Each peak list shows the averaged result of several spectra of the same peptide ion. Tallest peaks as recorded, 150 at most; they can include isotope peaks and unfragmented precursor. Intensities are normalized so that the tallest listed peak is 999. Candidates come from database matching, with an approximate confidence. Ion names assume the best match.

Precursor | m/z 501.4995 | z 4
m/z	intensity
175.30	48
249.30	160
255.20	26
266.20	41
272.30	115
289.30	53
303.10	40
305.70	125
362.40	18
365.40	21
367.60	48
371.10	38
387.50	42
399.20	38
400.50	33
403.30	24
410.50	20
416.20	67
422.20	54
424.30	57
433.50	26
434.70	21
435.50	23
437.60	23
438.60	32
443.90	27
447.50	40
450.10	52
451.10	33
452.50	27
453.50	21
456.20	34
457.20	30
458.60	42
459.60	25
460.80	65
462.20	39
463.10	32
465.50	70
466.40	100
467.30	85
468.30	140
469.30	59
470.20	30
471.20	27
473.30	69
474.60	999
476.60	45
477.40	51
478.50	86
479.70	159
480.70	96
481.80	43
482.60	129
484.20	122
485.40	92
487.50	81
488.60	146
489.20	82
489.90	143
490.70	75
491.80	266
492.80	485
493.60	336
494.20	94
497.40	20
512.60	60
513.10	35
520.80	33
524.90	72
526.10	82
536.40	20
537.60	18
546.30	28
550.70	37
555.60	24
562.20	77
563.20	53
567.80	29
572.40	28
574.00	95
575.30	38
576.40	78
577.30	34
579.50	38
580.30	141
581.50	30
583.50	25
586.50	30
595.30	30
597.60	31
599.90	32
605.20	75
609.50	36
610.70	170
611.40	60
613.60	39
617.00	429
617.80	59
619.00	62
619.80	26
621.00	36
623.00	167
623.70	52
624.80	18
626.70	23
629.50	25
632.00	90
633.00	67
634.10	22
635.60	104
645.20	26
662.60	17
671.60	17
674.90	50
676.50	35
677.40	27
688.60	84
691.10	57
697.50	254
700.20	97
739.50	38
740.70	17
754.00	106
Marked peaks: 175.30 (y1 +R), 272.30 (y2 +P), 739.50 (y6), 635.60 (y10^2+), 700.20 (y11^2+ +E), 580.30 (y14^3+ +SDH), 623.00 (y15^3+ +Q), 266.20 (b2 +HQ), 468.30 (b4 +SD), 697.50 (b11^2+), 754.00 (b12^2+ +I), 617.00 (y15-H2O^3+), 688.60 (b11-H2O^2+), 249.30 (y4^2+ or b2-NH3), 610.70 (b15^3+ or y5), 469.30 (b4 iso1)
Putative peptide: HQSDHEC[Carbamidomethyl]EKLEIPKPR, firm
Mods: carbamidomethylation on C7
Explained intensity: 23%
Cleavages seen: 10 of 15
Residues the ladder does not order: S3-D4, C7-L10, P13-K14

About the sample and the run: The material is from Rattus norvegicus. Ions fragmented via CID. MS2 resolution: low (0.5 m/z tolerance).